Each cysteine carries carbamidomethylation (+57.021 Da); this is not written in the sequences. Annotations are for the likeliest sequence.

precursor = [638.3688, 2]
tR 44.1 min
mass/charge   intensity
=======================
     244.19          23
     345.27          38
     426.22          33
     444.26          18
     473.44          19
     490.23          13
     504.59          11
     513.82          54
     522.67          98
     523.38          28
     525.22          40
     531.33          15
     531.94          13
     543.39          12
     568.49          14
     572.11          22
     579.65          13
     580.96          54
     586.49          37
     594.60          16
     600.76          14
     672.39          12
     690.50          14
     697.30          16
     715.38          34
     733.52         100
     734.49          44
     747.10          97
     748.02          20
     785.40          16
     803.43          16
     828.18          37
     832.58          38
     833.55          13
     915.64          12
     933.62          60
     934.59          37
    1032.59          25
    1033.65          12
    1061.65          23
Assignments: y2 (244.19), y3 (345.27), y4 (473.44), y5 (586.49), y6 (733.52), y7 (832.58), y8 (933.62), y9 (1061.65), y9++ (531.33), y10++ (580.96), b4 (444.26), b5 (543.39), b6 (690.50), b7 (803.43), b9 (1032.59), y5-H2O (568.49), y8-H2O (915.64), b4-H2O (426.22), b6-H2O (672.39), b7-H2O (785.40), y6 M+1 (734.49), y7 M+1 (833.55), y8 M+1 (934.59), b9 M+1 (1033.65)
Assignment: DVQTVFLKTPK, very high
Elemental formula: C59H98N14O17
Theoretical neutral mass: 1274.7234 Da
Matched intensity: 56%
Bond coverage: 9 of 10
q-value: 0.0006
Protein match: RNA helicase (TCDM_04204, V5B1V6)
Protein positions: 206-216
Taxon: Trypanosoma cruzi
Precursor neutral mass: 1274.723 Da
Order not shown by the fragments: P10-K11

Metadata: Sample from Trypanosoma cruzi Dm28c. The sample: strain: Dm28c; treatment: pull-down bait TcSub2. The protease here was trypsin. The experiment used LTQ Orbitrap XL ETD as its mass spectrometer. Fragment masses are of low resolution, good to about 0.5 m/z.